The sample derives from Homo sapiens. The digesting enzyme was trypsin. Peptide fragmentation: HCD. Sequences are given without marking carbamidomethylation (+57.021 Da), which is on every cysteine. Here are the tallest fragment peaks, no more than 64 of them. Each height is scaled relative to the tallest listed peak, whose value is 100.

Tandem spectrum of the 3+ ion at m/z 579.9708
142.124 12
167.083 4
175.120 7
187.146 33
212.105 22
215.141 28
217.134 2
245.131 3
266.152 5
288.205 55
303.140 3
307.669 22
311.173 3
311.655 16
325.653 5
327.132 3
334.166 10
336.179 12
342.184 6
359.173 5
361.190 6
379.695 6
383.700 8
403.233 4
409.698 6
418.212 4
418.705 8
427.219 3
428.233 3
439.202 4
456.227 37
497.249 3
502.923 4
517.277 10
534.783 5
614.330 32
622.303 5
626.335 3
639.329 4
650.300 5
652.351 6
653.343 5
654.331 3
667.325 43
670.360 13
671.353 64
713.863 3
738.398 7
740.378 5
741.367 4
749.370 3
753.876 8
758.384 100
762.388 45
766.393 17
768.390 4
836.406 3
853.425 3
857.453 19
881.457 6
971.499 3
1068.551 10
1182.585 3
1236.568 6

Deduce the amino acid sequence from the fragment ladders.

With a charge of 3+, the precursor at m/z 579.9708 amounts to 1736.891 Da as a neutral molecule.

Beginning at water plus a proton (19.018), read the y ions from the C-terminus:
y1 175.120: +156.102 = R
y2 288.205: +113.085 = L/I
y3 403.233: +115.028 = D
y4 517.277: +114.044 = N
y5 614.330: +97.053 = P
y6 671.353: +57.023 = G
y7 758.384: +87.031 = S
y8 857.453: +99.069 = V
y9 971.499: +114.046 = N
y10 1068.551: +97.052 = P
y11 1182.585: +114.034 = N
Interval from the last y ion to the full peptide (MH+): 555.31 = a stretch that the mass alone does not identify

b ladder, read from the N-terminal end, beginning with a proton (1.007):
b2 215.141: +214.134 = a gap consistent with L/I + T
b(n) 670.360: +455.219 = a stretch that the mass alone does not identify
b(n) 881.457: +211.097 = a gap consistent with N + P

Across the two ladders, b 215.141 to the complement of y 1182.585: 341.18 = a stretch that the mass alone does not identify

These steps get as far as <214.134><341.18>NPNVSGPNDLR, leaving the gaps open. Read L as L or I.

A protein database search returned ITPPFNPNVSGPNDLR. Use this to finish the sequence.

214.134 Da is IT, whose residues add up to 214.132.
341.18 Da is PPF, whose residues add up to 341.174.
Whole peptide: calculated 1736.885 Da, measured 1736.891.

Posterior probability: 0.99
Fragment matches: 175.120 (y1), 288.205 (y2), 403.233 (y3), 517.277 (y4), 614.330 (y5), 307.669 (y5(2+)), 671.353 (y6), 336.179 (y6(2+)), 758.384 (y7), 379.695 (y7(2+)), 857.453 (y8), 971.499 (y9), 1068.551 (y10), 534.783 (y10(2+)), 1182.585 (y11), 713.863 (y13(2+)), 762.388 (y14(2+)), 215.141 (b2), 670.360 (b6), 881.457 (b8), 653.343 (y6-H2O), 654.331 (y6-NH3), 740.378 (y7-H2O), 753.876 (y14-NH3(2+)), 652.351 (b6-H2O), 187.146 (a2), 212.105 (int NP), 217.134 (int PF-CO), 245.131 (int PF), 311.173 (int PNV), 327.132 (int PND), 342.184 (int PPF), 359.173 (int PFN), 456.227 (int PPFN), 667.325 (int PPFNPN)